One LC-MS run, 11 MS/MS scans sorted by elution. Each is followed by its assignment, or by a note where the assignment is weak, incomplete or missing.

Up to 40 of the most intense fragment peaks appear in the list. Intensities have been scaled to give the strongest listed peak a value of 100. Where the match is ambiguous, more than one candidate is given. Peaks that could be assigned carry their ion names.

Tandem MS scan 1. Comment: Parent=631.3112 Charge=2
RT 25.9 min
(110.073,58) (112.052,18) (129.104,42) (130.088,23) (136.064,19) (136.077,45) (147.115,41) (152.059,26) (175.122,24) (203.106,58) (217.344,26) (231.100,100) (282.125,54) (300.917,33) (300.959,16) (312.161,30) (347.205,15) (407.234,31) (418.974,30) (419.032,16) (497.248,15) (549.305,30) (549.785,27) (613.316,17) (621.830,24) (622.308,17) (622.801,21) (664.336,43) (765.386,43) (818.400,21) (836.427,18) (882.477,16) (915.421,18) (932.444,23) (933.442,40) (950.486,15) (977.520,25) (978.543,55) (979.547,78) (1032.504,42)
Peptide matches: not identified

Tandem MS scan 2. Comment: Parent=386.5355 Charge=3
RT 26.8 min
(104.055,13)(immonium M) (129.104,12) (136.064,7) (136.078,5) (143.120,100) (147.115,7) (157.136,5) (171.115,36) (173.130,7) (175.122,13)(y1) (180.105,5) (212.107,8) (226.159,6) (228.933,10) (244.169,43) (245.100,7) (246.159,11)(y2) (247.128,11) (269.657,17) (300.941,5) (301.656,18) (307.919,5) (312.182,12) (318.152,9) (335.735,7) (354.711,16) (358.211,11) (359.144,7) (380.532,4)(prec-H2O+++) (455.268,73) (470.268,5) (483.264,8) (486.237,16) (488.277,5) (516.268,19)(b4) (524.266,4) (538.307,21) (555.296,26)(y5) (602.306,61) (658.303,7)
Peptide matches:
* RVEMSPT(-h2o)EAR, probability 0.20
* RVEMSPTE(-h2o)AR, probability 0.15
Positional isomers that this scan does not fully resolve.

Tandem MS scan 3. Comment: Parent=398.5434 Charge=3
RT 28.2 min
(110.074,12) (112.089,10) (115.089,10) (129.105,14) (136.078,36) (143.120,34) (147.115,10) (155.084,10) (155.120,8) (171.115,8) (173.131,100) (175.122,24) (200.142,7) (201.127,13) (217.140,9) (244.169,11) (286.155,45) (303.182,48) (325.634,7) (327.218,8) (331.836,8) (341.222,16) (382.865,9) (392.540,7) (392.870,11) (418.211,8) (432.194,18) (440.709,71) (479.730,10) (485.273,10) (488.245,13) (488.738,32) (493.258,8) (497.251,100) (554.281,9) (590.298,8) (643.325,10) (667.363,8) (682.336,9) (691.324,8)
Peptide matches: not identified

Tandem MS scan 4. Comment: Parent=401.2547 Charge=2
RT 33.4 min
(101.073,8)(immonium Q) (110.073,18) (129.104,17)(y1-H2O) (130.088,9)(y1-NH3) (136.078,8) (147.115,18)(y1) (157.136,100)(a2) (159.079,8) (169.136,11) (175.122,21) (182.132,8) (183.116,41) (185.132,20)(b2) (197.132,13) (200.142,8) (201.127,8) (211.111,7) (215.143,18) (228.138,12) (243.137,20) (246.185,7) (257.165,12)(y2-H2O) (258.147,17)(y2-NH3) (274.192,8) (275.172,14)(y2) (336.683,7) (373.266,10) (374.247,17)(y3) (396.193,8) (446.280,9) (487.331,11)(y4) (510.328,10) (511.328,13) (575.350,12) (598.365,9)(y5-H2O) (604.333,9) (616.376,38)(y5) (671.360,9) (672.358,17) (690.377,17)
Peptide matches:
* AIEIVQK picked at isotope +1, probability 0.90
Molecular formula: C36H65N9O11

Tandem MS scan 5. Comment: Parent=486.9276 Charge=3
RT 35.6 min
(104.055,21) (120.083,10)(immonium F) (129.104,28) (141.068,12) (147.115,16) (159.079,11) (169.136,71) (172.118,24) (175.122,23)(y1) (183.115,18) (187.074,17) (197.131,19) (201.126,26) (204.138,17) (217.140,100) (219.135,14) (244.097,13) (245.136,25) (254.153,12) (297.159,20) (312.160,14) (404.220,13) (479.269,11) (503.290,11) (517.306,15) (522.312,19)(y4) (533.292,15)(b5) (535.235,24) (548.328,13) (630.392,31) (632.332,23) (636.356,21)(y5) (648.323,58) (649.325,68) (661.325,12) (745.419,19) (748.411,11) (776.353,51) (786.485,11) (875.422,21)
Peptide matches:
* FRGTATSTNSFIR picked at isotope +1, probability 0.60
* ADVQGSAEALAASLR, probability 0.10
Different peptides fit this precursor.

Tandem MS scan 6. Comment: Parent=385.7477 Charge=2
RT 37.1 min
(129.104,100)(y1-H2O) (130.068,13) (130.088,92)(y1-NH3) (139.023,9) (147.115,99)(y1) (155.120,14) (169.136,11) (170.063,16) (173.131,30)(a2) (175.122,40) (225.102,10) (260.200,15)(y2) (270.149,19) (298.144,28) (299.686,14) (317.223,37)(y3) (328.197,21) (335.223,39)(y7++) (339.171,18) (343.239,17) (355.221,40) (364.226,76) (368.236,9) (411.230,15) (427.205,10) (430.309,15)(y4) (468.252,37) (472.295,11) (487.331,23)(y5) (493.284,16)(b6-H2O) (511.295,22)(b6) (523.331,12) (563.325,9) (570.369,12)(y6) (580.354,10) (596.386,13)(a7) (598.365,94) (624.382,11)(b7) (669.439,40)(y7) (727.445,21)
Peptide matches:
* TVT(-h2o)GLGLK, probability 0.85
Molecular formula: C35H63N9O10

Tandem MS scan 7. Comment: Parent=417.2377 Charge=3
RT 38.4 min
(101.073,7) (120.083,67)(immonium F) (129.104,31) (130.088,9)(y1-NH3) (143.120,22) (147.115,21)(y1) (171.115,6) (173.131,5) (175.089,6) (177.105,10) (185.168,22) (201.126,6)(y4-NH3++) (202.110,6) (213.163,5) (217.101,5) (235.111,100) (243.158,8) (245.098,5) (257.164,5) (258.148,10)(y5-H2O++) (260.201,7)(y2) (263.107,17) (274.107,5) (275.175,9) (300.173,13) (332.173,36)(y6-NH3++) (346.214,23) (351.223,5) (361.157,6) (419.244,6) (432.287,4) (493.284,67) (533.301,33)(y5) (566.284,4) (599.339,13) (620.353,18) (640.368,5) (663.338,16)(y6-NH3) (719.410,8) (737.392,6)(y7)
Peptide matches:
* LKDGVGFN(deam)GTIK, probability 0.40

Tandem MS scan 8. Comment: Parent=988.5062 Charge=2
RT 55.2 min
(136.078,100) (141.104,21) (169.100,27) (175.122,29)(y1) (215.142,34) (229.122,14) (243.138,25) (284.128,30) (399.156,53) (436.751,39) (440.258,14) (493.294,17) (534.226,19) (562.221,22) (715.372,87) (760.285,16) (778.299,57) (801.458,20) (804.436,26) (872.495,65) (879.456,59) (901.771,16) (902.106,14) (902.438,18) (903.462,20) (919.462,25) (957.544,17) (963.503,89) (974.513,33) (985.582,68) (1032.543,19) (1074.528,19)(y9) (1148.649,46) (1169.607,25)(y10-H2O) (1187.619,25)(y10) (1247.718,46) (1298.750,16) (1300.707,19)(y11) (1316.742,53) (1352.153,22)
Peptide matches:
* VC(cam)DTSIILNDALDENKR, probability 0.65

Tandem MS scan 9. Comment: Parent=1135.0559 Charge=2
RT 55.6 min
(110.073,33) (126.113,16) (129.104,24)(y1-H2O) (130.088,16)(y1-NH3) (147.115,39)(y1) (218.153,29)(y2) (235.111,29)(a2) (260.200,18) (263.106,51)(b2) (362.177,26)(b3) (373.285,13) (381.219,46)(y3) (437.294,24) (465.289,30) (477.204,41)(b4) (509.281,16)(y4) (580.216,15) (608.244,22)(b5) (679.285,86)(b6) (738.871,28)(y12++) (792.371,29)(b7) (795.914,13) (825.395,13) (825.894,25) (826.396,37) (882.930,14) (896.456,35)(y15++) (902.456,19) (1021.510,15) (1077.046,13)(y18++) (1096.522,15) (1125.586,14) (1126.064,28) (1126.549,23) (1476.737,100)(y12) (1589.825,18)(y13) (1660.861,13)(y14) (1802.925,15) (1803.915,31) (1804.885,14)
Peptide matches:
* DFVDMALPEDRPEMLQYAK picked at isotope +1, probability 0.99
Molecular formula: C100H154N24O32S2

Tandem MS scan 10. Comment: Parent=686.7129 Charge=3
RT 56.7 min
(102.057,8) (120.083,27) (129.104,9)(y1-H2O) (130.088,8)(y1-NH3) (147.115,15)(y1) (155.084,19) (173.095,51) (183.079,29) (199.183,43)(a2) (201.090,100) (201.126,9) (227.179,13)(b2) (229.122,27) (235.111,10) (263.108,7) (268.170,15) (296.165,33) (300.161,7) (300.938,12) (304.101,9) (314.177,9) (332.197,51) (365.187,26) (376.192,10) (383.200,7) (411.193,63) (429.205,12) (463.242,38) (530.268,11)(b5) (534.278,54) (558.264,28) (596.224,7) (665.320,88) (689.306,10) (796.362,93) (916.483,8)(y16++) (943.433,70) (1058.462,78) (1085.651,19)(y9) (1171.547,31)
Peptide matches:
* IIGMDVTDQPALDK(cam)LMIK, probability 0.25
* IIGMDVTDQPALDKLM(cam)IK, probability 0.10
* IIGMDVTDQPALD(cam)KLMIK, probability 0.05
Positional isomers that this scan does not fully resolve.

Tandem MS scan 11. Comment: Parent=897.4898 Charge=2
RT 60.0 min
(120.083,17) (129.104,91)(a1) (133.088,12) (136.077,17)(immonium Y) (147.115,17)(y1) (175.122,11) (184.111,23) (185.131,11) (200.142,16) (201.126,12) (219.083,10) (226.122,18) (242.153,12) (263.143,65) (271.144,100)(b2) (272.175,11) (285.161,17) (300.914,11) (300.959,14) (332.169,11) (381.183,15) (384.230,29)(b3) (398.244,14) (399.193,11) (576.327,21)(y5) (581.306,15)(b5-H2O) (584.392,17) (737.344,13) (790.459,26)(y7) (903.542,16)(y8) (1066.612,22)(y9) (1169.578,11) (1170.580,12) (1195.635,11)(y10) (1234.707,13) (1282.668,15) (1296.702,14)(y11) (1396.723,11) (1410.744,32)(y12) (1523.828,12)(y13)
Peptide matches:
* (cam)-VNINTEYITLGQMLK, probability 0.65

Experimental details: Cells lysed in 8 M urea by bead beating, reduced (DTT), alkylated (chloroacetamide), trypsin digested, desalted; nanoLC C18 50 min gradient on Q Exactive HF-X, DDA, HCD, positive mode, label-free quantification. Sample conditions: material: bacterial cells; medium: meat simulation medium; time: exponential growth phase. Peptides were generated by digestion with trypsin. Acquisition details: instrument Q Exactive HF-X, fragmentation HCD.